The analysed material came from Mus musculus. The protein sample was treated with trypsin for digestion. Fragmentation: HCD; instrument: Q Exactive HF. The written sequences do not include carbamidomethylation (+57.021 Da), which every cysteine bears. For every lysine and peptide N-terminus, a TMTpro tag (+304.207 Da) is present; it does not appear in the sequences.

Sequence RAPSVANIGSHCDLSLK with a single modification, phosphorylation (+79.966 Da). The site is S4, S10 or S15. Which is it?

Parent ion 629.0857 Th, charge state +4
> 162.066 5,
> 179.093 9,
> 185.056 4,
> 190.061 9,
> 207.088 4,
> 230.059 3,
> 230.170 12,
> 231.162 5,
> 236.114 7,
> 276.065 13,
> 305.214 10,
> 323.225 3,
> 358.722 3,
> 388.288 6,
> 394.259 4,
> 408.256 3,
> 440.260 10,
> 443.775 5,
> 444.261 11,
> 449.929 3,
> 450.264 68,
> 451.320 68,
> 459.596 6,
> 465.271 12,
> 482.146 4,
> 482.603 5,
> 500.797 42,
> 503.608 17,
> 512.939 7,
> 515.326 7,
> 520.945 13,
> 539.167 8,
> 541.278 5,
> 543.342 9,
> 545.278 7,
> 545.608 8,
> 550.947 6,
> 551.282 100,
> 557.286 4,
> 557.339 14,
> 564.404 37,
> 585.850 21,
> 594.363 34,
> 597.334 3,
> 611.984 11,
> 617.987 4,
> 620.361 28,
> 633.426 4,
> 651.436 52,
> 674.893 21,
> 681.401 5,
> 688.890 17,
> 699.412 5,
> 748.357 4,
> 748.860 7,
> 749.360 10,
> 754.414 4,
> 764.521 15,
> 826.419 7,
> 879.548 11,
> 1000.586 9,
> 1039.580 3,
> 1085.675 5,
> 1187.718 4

Site: S10. Peptide: RAPSVANIGS(+79.97)HCDLSLK. Take y3 at 651.436, y4 at 764.521 and y5 at 879.548: this evidence fits S10 and not S15. The ions b7 2+ at 500.797, b8 2+ at 557.339 and b9 2+ at 585.850 fit S10 and not S4.

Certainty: 0.99
Peak assignments: 231.16 is b1 2+, 276.07 is CD internal, 305.21 is whole tag, 358.72 is b4 2+, 408.26 is b5 2+, 443.78 is b6 2+, 451.32 is y1, 500.80 is b7 2+, 515.33 is b2-NH3, 557.34 is b8 2+, 564.40 is y2, 585.85 is b9 2+, 620.36 is b10-H3PO4 2+, 633.43 is y3-H2O, 651.44 is y3, 688.89 is b11-H3PO4 2+, 699.41 is b4-NH3, 748.86 is y10-NH3 2+, 749.36 is y10-NH3 2+ 13C, 764.52 is y4, 826.42 is b13-H3PO4 2+, 879.55 is y5, 1000.59 is b7, 1039.58 is y6